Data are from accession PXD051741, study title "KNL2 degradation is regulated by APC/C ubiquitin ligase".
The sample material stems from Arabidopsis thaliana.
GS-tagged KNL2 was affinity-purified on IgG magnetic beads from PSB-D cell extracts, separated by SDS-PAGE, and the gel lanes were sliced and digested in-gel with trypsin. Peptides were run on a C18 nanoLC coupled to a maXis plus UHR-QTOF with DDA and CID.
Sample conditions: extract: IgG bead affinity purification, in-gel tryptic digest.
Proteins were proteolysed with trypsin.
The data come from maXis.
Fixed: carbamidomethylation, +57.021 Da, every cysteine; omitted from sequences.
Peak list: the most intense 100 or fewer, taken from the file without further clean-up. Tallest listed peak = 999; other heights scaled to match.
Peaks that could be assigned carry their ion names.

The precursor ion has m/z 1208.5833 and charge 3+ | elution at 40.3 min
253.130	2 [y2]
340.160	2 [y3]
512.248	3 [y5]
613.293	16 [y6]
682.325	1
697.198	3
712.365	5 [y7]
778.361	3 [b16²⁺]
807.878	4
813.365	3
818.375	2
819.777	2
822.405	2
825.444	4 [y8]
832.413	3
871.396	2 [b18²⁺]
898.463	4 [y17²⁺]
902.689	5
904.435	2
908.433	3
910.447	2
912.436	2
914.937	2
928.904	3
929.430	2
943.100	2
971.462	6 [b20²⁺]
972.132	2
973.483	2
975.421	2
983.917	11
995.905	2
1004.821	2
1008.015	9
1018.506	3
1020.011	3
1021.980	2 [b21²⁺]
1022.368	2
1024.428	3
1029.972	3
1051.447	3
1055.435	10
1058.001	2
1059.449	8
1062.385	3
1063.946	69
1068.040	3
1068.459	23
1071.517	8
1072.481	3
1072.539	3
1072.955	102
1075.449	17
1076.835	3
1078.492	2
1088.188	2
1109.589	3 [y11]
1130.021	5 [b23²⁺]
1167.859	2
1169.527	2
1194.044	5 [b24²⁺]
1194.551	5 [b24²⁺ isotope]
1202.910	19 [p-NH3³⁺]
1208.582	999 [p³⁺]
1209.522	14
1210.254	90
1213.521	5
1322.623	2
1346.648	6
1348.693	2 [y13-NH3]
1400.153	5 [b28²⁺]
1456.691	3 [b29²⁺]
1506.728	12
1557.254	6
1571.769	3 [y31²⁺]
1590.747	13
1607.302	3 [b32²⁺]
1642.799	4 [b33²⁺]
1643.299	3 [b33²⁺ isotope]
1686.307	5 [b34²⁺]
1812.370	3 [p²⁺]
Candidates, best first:
* HTGADNVDKVTSASATGESLTSEQQNGLLVTTASPH	90%
Modified residues: none | Elemental formula: C149H243N45O60 | Precursor error: -1.8 ppm | Explained intensity: 69% | Neutral mass: 3622.728 Da | Cleavage: one end was not made by the enzyme